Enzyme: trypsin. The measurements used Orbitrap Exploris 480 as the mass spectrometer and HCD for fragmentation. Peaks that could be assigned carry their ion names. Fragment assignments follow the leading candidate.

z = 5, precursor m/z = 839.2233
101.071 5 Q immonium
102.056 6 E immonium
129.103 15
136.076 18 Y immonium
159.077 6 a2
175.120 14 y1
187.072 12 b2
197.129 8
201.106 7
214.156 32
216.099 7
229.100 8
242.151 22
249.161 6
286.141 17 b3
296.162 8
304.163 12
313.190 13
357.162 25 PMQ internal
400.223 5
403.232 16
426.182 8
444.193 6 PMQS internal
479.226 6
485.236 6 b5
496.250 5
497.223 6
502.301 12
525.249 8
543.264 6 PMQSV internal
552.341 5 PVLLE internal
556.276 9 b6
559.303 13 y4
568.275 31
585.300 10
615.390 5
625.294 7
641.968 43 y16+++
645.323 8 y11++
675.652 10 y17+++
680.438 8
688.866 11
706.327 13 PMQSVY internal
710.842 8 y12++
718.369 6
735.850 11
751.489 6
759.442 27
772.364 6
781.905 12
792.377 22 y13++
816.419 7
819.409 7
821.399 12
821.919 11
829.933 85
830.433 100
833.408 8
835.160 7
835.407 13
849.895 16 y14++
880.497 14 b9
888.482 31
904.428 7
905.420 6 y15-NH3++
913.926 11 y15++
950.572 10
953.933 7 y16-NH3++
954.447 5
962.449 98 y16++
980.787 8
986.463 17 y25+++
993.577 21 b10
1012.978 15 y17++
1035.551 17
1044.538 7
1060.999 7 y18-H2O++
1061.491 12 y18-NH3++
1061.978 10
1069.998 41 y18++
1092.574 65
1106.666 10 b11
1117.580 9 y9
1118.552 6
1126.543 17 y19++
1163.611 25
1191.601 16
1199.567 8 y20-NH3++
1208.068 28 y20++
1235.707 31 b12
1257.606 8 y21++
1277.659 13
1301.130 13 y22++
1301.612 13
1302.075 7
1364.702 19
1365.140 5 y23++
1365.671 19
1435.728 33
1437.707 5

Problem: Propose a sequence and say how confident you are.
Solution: DAVAQAKPVLLEPMQSVYINTPQDYMGDGMKEINNRR [high]
Likely co-fragmented peptide: QIASNAGFEGSIVVER, 2+, precursor 838.94. Ions: b2 (242.15), y2 (304.16), b3 (313.19), b4 (400.22), y3 (403.23), y4 (502.30), b6 (585.30), y5 (615.39), y7 (759.44), y8 (888.48), y9 (1035.55), y10 (1092.57), y11 (1163.61), y12 (1277.66), y14 (1435.73)